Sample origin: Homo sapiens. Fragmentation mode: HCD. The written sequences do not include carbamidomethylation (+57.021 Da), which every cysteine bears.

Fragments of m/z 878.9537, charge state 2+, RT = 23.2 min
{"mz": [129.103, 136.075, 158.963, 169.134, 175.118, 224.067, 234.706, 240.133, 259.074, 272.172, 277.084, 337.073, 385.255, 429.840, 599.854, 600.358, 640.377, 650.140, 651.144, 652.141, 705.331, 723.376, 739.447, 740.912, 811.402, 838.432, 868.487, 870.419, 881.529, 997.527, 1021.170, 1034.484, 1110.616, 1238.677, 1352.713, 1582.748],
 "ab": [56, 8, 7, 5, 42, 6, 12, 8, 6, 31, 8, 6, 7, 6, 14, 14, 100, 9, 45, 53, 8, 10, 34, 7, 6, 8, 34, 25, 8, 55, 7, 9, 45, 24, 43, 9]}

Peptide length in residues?
Residue count: 15.

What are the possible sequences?
M[Oxidation]EKNQLEEVPSALPR
Match probability: 0.90
Also possible: nothing close

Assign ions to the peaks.
175.118 → y1
259.074 → b2-H2O
272.172 → y2
277.084 → b2
385.255 → y3
640.377 → y6
739.447 → y7
740.912 → y13^2
868.487 → y8
997.527 → y9
1110.616 → y10
1238.677 → y11
1352.713 → y12

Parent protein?
Prolargin (PRELP, P51888), residues 157 to 171.